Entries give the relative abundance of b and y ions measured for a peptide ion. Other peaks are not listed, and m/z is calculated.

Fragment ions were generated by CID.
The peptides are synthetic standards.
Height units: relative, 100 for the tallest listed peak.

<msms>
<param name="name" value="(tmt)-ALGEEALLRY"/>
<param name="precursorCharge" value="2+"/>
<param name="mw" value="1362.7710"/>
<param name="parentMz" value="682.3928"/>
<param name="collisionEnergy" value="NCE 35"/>
<mz>301.207 338.182 414.291 451.266 471.313 564.350 591.856 600.355 635.388 729.398 764.430 800.435 893.473 913.519 950.494 1026.603 1063.578</mz>
<intensity>14 2 9 2 5 2 20 100 24 27 15 25 3 24 16 10 15</intensity>
<label>"b_1" "y_2" "b_2" "y_3" "b_3" "y_4" "b_9²⁺" "b_4" "y_5" "b_5" "y_6" "b_6" "y_7" "b_7" "y_8" "b_8" "y_9"</label>
</msms>

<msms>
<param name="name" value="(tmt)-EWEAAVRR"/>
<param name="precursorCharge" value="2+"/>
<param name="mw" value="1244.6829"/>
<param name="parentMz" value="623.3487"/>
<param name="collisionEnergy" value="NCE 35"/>
<mz>175.119 331.220 359.213 430.288 444.246 536.293 545.292 572.363 674.335 701.405 745.372 816.409 887.485 915.477 1071.578</mz>
<intensity>2 2 8 1 3 7 100 8 14 2 2 5 7 8 40</intensity>
<label>"y_1" "y_2" "b_1" "y_3" "y_7²⁺" "b_7²⁺" "b_2" "y_5" "b_3" "y_6" "b_4" "b_5" "y_7" "b_6" "b_7"</label>
</msms>

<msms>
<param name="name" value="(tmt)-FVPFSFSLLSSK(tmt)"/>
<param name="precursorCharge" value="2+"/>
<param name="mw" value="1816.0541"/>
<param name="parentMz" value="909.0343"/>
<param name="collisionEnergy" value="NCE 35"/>
<mz>376.276 377.239 463.308 476.307 550.340 573.360 663.424 671.384 720.428 776.508 807.460 863.540 954.529 1010.608 1041.561 1097.640 1154.645 1244.709 1267.729 1341.762 1354.761 1440.830 1441.793</mz>
<intensity>8 38 7 47 16 1 11 4 8 7 6 15 4 10 4 10 5 4 6 100 3 10 7</intensity>
<label>"y_1" "b_1" "y_2" "b_2" "y_3" "b_3" "y_4" "y_10²⁺" "b_4" "y_5" "b_5" "y_6" "b_6" "y_7" "b_7" "y_8" "b_8" "y_9" "b_9" "y_10" "b_10" "y_11" "b_11"</label>
</msms>

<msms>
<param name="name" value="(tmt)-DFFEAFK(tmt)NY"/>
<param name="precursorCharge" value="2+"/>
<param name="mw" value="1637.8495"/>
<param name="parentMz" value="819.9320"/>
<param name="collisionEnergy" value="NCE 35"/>
<mz>345.197 492.266 574.303 639.334 647.837 653.382 672.374 729.395 768.377 800.450 839.414 871.488 986.482 1000.530 1147.599 1294.667</mz>
<intensity>23 16 2 17 1 15 60 100 43 19 18 39 15 19 20 21</intensity>
<label>"b_1" "b_2" "y_7²⁺" "b_3" "y_8²⁺" "y_3" "b_7²⁺" "b_8²⁺" "b_4" "y_4" "b_5" "y_5" "b_6" "y_6" "y_7" "y_8"</label>
</msms>

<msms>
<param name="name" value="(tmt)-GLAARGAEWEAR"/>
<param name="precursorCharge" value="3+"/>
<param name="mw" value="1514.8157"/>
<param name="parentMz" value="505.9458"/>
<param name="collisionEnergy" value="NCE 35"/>
<mz>175.119 246.156 349.729 375.199 400.276 413.758 471.313 478.280 487.744 542.350 561.278 571.319 615.323 635.841 671.359 690.321 761.358 818.379</mz>
<intensity>5 43 9 2 3 2 6 27 1 5 11 9 1 100 23 3 2 8</intensity>
<label>"y_1" "y_2" "b_5²⁺" "y_3" "b_2" "b_7²⁺" "b_3" "b_8²⁺" "y_8²⁺" "b_4" "y_4" "b_9²⁺" "y_11²⁺" "b_10²⁺" "b_11²⁺" "y_5" "y_6" "y_7"</label>
</msms>